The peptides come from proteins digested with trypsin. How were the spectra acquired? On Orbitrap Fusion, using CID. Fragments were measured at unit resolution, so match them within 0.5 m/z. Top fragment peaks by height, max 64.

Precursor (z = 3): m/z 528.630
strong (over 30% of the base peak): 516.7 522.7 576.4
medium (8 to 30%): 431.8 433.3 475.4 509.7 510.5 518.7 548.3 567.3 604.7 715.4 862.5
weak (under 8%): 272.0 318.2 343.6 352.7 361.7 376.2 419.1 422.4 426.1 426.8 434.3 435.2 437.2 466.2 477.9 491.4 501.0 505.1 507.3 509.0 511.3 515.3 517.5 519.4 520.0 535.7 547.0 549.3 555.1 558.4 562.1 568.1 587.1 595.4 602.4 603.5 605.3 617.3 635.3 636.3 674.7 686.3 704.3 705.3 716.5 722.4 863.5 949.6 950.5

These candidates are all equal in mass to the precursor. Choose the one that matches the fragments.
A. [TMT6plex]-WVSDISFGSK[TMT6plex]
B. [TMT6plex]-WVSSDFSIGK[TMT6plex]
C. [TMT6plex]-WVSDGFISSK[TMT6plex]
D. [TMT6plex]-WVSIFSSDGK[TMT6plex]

[TMT6plex]-WVSIFSSDGK[TMT6plex], labeled D.

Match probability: 99%
Peak identities: 352.7 -> y5-H2O^2, 361.7 -> y5^2, 376.2 -> y1, 431.8 -> b5^2, 433.3 -> y2, 434.3 -> y2 M+1, 475.4 -> b6^2, 509.7 -> b7-H2O^2, 518.7 -> b7^2, 522.7 -> precursor-H2O^3, 548.3 -> y3, 549.3 -> y3 M+1, 567.3 -> b8-H2O^2, 576.4 -> b8^2, 602.4 -> b3, 603.5 -> b3 M+1, 604.7 -> b9^2, 617.3 -> y4-H2O, 635.3 -> y4, 636.3 -> y4 M+1, 704.3 -> y5-H2O, 705.3 -> y5-H2O M+1, 715.4 -> b4, 716.5 -> b4 M+1, 722.4 -> y5, 862.5 -> b5, 863.5 -> b5 M+1, 949.6 -> b6, 950.5 -> b6 M+1